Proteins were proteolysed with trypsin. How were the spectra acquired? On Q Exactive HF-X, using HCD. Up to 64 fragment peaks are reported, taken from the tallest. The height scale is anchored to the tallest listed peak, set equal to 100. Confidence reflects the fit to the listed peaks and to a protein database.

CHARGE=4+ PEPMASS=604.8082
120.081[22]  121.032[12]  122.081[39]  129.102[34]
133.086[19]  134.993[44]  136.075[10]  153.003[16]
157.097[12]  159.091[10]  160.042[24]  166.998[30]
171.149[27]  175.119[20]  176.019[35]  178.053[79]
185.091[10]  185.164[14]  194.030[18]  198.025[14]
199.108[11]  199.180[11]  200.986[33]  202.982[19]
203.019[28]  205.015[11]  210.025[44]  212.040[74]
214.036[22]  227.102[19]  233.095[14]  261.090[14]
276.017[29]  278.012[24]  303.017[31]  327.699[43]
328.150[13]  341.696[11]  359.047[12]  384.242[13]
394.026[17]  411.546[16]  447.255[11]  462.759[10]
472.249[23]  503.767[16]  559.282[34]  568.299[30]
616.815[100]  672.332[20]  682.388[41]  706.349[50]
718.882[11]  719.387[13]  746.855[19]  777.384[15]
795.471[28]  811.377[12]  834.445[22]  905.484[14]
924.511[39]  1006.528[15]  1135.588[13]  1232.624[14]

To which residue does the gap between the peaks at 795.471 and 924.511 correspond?
Spacing 129.040 -> glutamate (E), residue mass 129.043.

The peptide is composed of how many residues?
The peptide has 21 residues.

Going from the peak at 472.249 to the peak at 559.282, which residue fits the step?
Gap 87.033: serine (S), residue mass 87.032.

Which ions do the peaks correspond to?
y1 +R: 175.119
y4 +PAE: 472.249
y5 +S: 559.282
y6 +F: 706.349
y7 +K: 834.445
y8 +A: 905.484
y9 +T: 1006.528
y9++: 503.767
y11 +PE: 1232.624
y11++: 616.815
y11+++: 411.546
y13++ +ME: 746.855
y14++ +E: 811.377
b2 +SP: 185.091
b6: 682.388
b6++: 341.696
b7 +L: 795.471
b8 +E: 924.511
b8++: 462.759
y12-H2O++: 672.332
a2: 157.097
internal PET: 328.150
imm F: 120.081

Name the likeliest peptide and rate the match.
1) SPVRELLEMEPETAKFSPAER - almost certain

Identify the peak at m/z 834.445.
You are looking at y7 at m/z 834.445, which corresponds to the last 7 residues (KFSPAER), charge 1+.

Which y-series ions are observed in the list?
y1, y4, y5, y6, y7, y8, y9, y11, y13 and y14.

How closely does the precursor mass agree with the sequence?
Since the calculated m/z is 604.8099, the error works out to -2.8 ppm.

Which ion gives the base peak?
m/z 616.815: y11++, the last 11 residues (PETAKFSPAER), charge 2+.